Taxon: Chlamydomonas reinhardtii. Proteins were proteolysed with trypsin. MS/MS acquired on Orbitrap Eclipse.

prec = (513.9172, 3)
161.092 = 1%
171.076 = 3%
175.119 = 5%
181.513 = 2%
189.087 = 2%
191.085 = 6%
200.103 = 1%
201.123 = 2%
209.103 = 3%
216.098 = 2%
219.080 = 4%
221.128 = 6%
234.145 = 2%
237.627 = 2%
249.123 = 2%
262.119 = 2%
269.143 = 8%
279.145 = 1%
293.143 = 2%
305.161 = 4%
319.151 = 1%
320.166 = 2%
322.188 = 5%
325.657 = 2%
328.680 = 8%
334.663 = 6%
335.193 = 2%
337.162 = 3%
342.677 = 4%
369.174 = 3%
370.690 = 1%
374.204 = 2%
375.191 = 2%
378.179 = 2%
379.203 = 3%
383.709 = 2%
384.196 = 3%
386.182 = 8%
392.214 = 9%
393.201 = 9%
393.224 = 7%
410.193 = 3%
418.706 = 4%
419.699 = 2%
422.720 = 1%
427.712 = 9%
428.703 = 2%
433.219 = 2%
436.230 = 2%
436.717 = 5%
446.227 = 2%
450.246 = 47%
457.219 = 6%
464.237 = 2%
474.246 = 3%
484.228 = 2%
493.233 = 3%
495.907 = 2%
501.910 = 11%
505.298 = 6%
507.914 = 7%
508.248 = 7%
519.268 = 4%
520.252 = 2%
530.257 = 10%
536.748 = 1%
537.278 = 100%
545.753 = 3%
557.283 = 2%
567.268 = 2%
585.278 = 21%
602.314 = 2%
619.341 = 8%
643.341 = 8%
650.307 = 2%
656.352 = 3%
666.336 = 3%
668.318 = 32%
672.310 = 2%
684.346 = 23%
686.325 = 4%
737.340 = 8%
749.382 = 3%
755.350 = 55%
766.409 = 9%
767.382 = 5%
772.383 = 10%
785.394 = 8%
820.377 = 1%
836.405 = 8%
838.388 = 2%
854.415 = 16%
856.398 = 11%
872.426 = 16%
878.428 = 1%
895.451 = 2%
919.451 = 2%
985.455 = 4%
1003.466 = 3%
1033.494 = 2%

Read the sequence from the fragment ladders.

Since the precursor at m/z 513.9172 has charge 3+, its neutral mass is 1538.730 Da.

y series from the C-terminal end, starting value H2O + H+ (19.018):
y1 175.119: +156.101 = R
y2 322.188: +147.069 = F
y3 393.224: +71.036 = A
y4 450.246: +57.022 = G
y5 537.278: +87.032 = S
y6 668.318: +131.040 = M
y7 755.350: +87.032 = S
y8 856.398: +101.048 = T
Subtracting the last y ion from MH+: 683.34 = a gap of unknown composition

The b ladder begins at 1.007 (a proton) and is read from the N-terminus:
b2 249.123: +248.116 = possibly F + T
b3 386.182: +137.059 = H
b4 457.219: +71.037 = A
b5 585.278: +128.059 = Q
b6 684.346: +99.068 = V
b7 785.394: +101.048 = T
b8 872.426: +87.032 = S
b9 1003.466: +131.040 = M

So far the sequence reads <248.116>HAQVTSMSGAFR, with masses in place of the unread parts.

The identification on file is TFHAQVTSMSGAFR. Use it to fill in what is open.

- TF: calculated 248.116, observed 248.116
Peptide mass: 1538.730 Da (calculated).

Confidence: 99%
Peak assignments:
m/z 161.092: TS-28 internal
m/z 171.076: TS-18 internal
m/z 175.119: y_1
m/z 189.087: TS internal
m/z 191.085: SM-28 internal
m/z 200.103: AQ internal
m/z 201.123: VT internal
m/z 209.103: HA internal
m/z 216.098: SGA internal
m/z 219.080: SM internal
m/z 221.128: a_2
m/z 249.123: b_2
m/z 269.143: y_5^2
m/z 293.143: b_5^2
m/z 305.161: y_2-17
m/z 322.188: y_2
m/z 325.657: y_6-18^2
m/z 334.663: y_6^2
m/z 337.162: HAQ internal
m/z 342.677: b_6^2
m/z 369.174: y_7-18^2
m/z 378.179: y_7^2
m/z 384.196: b_7-18^2
m/z 386.182: b_3
m/z 393.201: b_7^2
m/z 393.224: y_3
m/z 419.699: y_8-18^2
m/z 427.712: b_8-18^2
m/z 428.703: y_8^2
m/z 433.219: y_4-17
m/z 436.230: HAQV internal
m/z 436.717: b_8^2
m/z 450.246: y_4
m/z 457.219: b_4
m/z 484.228: FHAQ internal
m/z 493.233: b_9-18^2
m/z 507.914: prec-18^3
m/z 508.248: prec-18^3 13C
m/z 519.268: y_5-18
m/z 520.252: y_5-17
m/z 536.748: b_10-18^2
m/z 537.278: y_5
m/z 545.753: b_10^2
m/z 557.283: a_5
m/z 567.268: b_5-18
m/z 585.278: b_5
m/z 650.307: y_6-18
m/z 656.352: a_6
m/z 666.336: b_6-18
m/z 668.318: y_6
m/z 684.346: b_6
m/z 737.340: y_7-18
m/z 755.350: y_7
m/z 767.382: b_7-18
m/z 785.394: b_7
m/z 838.388: y_8-18
m/z 854.415: b_8-18
m/z 856.398: y_8
m/z 872.426: b_8
m/z 985.455: b_9-18
m/z 1003.466: b_9
Likely interfering peptide: KANTDLEFNLGTSK (3+), giving y_2 234.145, y_3 335.193, y_4 392.214, y_5 505.298, b_5 530.257, y_6 619.341, b_6 643.341, y_7 766.409, b_7 772.383, y_8 895.451, b_8 919.451, b_9 1033.494